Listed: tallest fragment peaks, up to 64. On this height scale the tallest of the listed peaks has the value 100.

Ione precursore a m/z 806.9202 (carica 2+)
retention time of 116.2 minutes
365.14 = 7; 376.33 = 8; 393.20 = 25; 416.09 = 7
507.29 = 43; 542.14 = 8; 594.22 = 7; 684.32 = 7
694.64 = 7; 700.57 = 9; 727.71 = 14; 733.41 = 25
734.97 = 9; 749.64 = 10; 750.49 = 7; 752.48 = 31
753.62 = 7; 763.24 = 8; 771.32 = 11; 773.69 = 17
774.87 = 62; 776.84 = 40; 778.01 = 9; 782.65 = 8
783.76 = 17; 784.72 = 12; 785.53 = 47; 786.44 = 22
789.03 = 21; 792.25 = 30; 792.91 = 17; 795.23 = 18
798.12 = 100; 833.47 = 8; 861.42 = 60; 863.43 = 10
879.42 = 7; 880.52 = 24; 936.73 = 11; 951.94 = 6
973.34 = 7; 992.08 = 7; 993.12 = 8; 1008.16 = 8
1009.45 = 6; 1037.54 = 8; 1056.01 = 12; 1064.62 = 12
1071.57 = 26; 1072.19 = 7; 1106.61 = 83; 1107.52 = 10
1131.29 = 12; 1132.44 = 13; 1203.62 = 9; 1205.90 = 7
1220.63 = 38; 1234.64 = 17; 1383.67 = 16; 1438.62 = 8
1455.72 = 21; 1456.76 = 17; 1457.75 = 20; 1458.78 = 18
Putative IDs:
* (+229.16)-YNPEQPIYFGR, probability 0.99
Modifications: a TMT 6/10/11-plex tag on the N-terminus; Calculated monoisotopic mass: 1611.8248 Da; Error: +0.6 ppm; Matched intensity: 45%; Bond coverage: 8 of 10; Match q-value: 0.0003; Protein: Glycoprotein-N-acetylgalactosamine 3-beta-galactosyltransferase 1 (C1galt1, Q9JJ06); Location: 186-196; Species: Mus musculus; Residues whose order the peaks leave open: P6-I7, F9-G10
Annotated peaks:
752.48 y6
880.52 y7
1009.45 y8
1106.61 y9
1220.63 y10
393.20 b1
507.29 b2
733.41 b4
861.42 b5
1071.57 b7
1234.64 b8
1438.62 b10
863.43 y7-NH3
1203.62 y10-NH3
365.14 a1
833.47 a5
798.12 precursor-H2O++
753.62 y6 isotope
1107.52 y9 isotope

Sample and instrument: organism=Mus musculus. Recorded for this sample: strain: NIH3T3; material: cell lysate; extract: biotinylated 20(S)-hydroxycholesterol probe pulldown; method: TMT6plex labelling, real-time search. The protein sample was treated with trypsin for digestion. Tandem mass spectra were obtained by CID. MS2 resolution: low (0.5 m/z tolerance).